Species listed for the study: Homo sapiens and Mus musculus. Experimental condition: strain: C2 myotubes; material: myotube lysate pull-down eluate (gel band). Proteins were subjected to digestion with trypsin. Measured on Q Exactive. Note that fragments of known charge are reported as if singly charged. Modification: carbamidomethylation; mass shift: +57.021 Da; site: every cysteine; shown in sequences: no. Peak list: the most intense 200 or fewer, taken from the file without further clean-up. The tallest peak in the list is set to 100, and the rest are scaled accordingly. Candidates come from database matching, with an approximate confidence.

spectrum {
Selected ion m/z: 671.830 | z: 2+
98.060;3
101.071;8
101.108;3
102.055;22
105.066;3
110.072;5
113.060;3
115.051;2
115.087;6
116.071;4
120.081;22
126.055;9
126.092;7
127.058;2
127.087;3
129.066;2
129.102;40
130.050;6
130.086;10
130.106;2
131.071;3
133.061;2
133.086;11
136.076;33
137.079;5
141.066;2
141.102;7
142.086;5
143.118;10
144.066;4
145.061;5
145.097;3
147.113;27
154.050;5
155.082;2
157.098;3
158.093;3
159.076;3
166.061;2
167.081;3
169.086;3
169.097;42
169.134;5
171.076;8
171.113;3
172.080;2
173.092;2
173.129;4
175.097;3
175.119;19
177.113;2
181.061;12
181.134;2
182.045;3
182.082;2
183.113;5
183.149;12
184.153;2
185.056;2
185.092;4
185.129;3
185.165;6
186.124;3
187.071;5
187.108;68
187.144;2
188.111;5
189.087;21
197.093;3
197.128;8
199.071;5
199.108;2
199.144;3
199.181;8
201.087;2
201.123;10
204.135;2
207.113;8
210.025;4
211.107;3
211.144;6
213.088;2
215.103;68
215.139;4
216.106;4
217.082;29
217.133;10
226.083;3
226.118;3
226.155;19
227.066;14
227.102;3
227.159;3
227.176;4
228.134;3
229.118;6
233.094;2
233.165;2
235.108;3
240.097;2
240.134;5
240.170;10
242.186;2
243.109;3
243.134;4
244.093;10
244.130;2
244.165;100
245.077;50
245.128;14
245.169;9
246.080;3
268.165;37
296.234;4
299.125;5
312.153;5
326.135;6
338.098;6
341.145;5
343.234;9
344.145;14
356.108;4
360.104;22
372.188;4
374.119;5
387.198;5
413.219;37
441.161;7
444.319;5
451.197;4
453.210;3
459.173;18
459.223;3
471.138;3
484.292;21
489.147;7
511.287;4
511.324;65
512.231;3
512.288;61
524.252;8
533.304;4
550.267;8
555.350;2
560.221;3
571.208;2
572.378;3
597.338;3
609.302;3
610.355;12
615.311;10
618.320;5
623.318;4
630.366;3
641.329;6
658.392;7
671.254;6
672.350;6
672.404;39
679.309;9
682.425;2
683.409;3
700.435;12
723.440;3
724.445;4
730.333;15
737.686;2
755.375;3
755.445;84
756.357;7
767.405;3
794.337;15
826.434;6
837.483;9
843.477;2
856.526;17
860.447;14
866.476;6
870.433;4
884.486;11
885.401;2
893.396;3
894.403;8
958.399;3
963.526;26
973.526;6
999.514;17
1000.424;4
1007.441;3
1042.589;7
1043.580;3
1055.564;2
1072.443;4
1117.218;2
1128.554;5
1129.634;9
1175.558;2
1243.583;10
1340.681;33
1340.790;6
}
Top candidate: VDEDQ(deam)PFPAVPK
Estimated confidence: high, 99%
PTMs: deamidation on Q5 | Formula: C61H91N13O21 | Matched intensity: 44% | Bond coverage: 10 of 11 | From protein: Beta-galactosidase (lacZ, P00722) | Protein positions: 507-518 | Measured neutral mass: 1341.645 Da | Order taken from the database: P8-A9
Peaks accounted for:
101.108,immonium K
102.055,immonium E
120.081,immonium F
129.102,y1-H2O
130.086,y1-NH3
130.106,y1-H2O isotope
147.113,y1
187.108,a2
188.111,a2 isotope
197.093,b2-H2O
215.103,b2
216.106,b2 isotope
226.155,y2-H2O
227.159,y2-H2O isotope
244.165,y2
245.169,y2 isotope
268.165,int. PAV
326.135,b3-H2O
343.234,y3
344.145,b3
356.108,int. EDQ(deam)-H2O
360.104,int. DED
374.119,int. EDQ(deam)
413.219,int. PFPA
441.161,b4-H2O
459.173,b4
489.147,int. DEDQ(deam)
511.324,y5
512.288,int. PFPAV
658.392,y6
755.445,y7
884.486,y8
999.514,y9
1000.424,b9
1128.554,y10
1243.583,y11